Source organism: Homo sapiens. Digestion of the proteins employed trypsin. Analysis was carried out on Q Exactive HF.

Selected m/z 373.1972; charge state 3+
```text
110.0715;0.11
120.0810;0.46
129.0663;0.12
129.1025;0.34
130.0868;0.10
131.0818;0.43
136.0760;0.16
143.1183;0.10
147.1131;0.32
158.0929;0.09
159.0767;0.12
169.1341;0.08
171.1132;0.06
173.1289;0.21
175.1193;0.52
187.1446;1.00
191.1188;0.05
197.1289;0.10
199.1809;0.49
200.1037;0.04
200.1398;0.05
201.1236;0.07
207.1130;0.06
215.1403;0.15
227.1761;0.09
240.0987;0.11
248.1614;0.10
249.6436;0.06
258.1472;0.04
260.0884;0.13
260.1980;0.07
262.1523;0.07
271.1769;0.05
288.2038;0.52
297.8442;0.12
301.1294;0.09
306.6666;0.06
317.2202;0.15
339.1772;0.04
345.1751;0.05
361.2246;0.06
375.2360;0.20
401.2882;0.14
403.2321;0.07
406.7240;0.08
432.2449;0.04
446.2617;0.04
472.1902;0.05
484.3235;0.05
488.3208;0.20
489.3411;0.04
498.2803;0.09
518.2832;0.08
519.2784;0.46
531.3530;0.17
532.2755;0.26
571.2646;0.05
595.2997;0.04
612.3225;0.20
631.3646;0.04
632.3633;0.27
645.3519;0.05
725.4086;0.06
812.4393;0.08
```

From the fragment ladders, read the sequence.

With m/z 373.1972 and charge 3+, the precursor has a neutral mass of 1116.570 Da.

Take water plus a proton (19.018) as the start and read the y series from the C-terminus:
y1 175.1193: +156.1015 = R
y2 262.1523: +87.0330 = S
y3 361.2246: +99.0723 = V
y4 498.2803: +137.0557 = H
y5 612.3225: +114.0422 = N
y6 725.4086: +113.0861 = L/I
y7 812.4393: +87.0307 = S
Gap from the last y ion to MH+: 305.14 = an unassigned stretch

These singly charged ions give only part of the sequence: [305.14 Da]SLNHVSR. Leu and Ile weigh the same, so both are written L.

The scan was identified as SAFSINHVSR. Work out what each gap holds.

- SAF: calculated 305.138, observed 305.14
The peptide's calculated mass is 1116.568 Da.

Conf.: 99%
Assignments: y1 (175.1193) | imm(F) (120.0810) | a2 (131.0818) | y5 (612.3225) | b2 (159.0767) | imm(H) (110.0715) | y4 (498.2803) | y1-17 (158.0929) | y7(2+) (406.7240) | y7 (812.4393) | y2 (262.1523) | y3 (361.2246) | y5(2+) (306.6666) | y4(2+) (249.6436) | y6 (725.4086) | y5-17 (595.2997)